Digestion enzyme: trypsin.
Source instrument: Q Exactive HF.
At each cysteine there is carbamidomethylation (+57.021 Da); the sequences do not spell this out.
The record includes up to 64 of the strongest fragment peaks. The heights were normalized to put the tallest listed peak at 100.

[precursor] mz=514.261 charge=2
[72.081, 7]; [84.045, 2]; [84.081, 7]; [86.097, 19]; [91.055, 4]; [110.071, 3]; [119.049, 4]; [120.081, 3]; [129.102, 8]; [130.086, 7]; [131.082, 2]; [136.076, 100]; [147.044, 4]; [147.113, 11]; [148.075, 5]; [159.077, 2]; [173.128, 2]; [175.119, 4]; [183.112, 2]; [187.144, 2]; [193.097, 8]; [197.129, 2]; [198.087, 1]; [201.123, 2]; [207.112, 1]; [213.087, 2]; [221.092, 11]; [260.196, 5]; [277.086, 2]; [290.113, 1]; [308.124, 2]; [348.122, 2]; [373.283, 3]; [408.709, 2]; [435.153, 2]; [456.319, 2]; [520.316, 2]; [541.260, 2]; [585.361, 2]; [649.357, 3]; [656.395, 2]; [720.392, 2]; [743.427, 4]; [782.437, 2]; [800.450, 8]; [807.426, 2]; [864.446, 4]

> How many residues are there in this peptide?
9 residues long.

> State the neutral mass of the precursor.
(m/z − 1.00728) × 2 = 1026.507 Da.

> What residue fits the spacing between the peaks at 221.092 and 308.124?
Between the peaks lies a gap of 87.032, matching serine (S), for which the residue mass is 87.032.

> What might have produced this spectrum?
YGSAEM(+15.99)LLK
ID confidence: confident, 99%

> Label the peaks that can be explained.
[(147.113, "y(1)+"), (260.196, "y(2)+"), (373.283, "y(3)+"), (520.316, "y(4)+"), (649.357, "y(5)+"), (720.392, "y(6)+"), (807.426, "y(7)+"), (864.446, "y(8)+"), (221.092, "b(2)+"), (308.124, "b(3)+"), (129.102, "y(1)-H2O+"), (130.086, "y(1)-NH3+"), (456.319, "y(4)-CH4SO+"), (585.361, "y(5)-CH4SO+"), (656.395, "y(6)-CH4SO+"), (743.427, "y(7)-CH4SO+"), (800.450, "y(8)-CH4SO+"), (290.113, "b(3)-H2O+"), (193.097, "a(2)+"), (131.082, "SA-CO internal"), (159.077, "SA internal"), (277.086, "EM(+15.99) internal"), (348.122, "AEM(+15.99) internal"), (435.153, "SAEM(+15.99) internal"), (84.045, "E-H2O immonium"), (84.081, "K-NH3 immonium"), (86.097, "L/I immonium"), (136.076, "Y immonium")]

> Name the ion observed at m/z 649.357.
That peak, m/z 649.357, is y(5)+: the last 5 residues (EMLLK), charge 1+.